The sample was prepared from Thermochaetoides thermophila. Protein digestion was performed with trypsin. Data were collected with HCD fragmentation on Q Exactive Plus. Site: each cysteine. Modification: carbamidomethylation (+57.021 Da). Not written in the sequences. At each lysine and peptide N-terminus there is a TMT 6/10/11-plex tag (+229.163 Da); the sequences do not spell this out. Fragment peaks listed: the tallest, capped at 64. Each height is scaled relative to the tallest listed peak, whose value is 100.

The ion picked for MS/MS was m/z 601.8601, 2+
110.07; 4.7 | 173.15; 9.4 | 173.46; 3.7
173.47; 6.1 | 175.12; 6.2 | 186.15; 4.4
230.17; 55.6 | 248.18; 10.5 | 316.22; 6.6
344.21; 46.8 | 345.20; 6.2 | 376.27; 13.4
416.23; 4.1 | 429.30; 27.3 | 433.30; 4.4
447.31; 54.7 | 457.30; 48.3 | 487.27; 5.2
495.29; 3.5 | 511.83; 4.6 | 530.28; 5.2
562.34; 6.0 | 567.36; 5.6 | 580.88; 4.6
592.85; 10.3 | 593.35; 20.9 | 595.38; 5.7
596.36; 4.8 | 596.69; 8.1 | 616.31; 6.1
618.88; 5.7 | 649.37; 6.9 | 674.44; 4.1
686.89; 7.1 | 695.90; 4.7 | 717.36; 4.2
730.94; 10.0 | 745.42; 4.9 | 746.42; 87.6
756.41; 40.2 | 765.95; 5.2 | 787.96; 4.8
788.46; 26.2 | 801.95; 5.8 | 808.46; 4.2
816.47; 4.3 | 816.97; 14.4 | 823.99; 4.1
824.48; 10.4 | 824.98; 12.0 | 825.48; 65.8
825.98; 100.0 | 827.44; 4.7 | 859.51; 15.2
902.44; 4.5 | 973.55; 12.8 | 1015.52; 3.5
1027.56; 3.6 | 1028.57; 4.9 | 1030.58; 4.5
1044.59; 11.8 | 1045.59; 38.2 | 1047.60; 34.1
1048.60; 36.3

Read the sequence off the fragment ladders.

A precursor at m/z 601.8601 with charge 2+ means a neutral mass of 1201.706 Da.

Stepping through the y ions from the C-terminus, beginning from water plus a proton (19.018):
y1 376.27: +357.25 = K(+229.16)
y2 447.31: +71.04 = A
y3 562.34: +115.03 = D
y4 649.37: +87.03 = S
y5 746.42: +97.05 = P
y6 859.51: +113.09 = L/I
Mass difference, last y ion to MH+: 343.20 = N with the terminal +229.16

b series from the N-terminal end, starting value H+ (1.007):
b1 344.21: +343.20 = N with the terminal +229.16
b2 457.30: +113.09 = L/I
b(n) 756.41: +299.11 = residues left unassigned
b(n) 827.44: +71.03 = A
Going from the last b ion to the whole peptide (MH+ minus water): 357.26 = K(+229.16)

Assigned peptide NLPSDAK, theoretical mass 1201.707 Da. Caveat: nothing in these steps tells L from I.

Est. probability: 0.99
Annotation: {"y_1": 376.27, "y_2": 447.31, "y_3": 562.34, "y_4": 649.37, "y_5": 746.42, "y_6": 859.51, "b_1": 344.21, "b_2": 457.30, "b_5": 756.41, "b_6": 827.44, "a_1": 316.22, "a_2": 429.30, "precursor-H2O++": 592.85, "precursor-NH3++": 593.35, "tag ion": 230.17}